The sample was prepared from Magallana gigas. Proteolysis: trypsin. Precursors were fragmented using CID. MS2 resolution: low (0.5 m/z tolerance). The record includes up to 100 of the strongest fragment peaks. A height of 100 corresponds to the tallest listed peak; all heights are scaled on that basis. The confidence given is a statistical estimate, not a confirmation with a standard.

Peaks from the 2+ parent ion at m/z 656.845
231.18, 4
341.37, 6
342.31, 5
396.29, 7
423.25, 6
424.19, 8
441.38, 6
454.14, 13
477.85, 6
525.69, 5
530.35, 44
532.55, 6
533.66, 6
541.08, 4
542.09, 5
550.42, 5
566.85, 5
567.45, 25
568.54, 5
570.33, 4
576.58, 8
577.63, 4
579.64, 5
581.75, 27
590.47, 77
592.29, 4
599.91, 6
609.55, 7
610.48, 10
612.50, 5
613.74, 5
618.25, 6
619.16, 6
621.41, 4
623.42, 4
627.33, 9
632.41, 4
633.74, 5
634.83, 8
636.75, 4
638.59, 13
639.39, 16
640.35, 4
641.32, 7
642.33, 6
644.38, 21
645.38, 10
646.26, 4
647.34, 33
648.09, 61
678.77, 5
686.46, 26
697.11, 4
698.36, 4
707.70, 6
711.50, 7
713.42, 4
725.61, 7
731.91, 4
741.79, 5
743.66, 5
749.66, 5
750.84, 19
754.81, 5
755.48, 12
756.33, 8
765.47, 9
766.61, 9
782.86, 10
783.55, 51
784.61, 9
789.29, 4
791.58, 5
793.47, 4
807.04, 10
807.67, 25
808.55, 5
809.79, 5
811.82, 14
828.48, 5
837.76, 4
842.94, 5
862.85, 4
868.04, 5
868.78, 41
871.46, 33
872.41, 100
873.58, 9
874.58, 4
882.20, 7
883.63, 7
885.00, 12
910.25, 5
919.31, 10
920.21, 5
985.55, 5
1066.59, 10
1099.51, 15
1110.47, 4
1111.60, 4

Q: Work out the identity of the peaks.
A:
530.35: y4
686.46: y5
872.41: y6
985.55: y7
1099.51: y9
441.38: b5
627.33: b6
783.55: b7
1066.59: b9
590.47: b10^2
423.25: b5-H2O
424.19: b5-NH3
610.48: b6-NH3
765.47: b7-H2O
755.48: a7
648.09: precursor-H2O^2
784.61: b7 iso1
873.58: y6 iso1

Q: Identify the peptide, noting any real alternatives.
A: VNGGIWRPWLD
Assignment confidence: almost certain

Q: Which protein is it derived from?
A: Sulfatase N-terminal domain-containing protein (A0A8W8NE92), residues 529 to 539 (shared; other genes: 1).